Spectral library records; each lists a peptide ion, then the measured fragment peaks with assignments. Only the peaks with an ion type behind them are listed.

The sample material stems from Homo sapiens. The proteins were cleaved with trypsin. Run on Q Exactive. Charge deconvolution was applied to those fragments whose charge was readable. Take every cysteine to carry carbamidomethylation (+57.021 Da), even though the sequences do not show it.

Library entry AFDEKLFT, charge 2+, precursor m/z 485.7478
191.118 -> 999 (a2)
219.112 -> 134 (b2)
249.123 -> 13 (y2-H2O)
267.132 -> 84 (y2)
334.139 -> 106 (b3)
353.217 -> 90 (int. EKL-H2O)
355.161 -> 120 (int. DEK-H2O)
371.227 -> 118 (int. EKL)
373.171 -> 147 (int. DEK)
389.255 -> 21 (int. KLF)
392.143 -> 25 (int. FDE)
463.183 -> 33 (b4)
490.303 -> 12 (y4-H2O)
508.315 -> 55 (y4)
518.300 -> 36 (int. EKLF)
520.241 -> 111 (int. FDEK)
637.354 -> 18 (y5)
686.342 -> 43 (b6-H2O)
704.360 -> 68 (b6)
752.387 -> 62 (y6)
ID confidence: 90%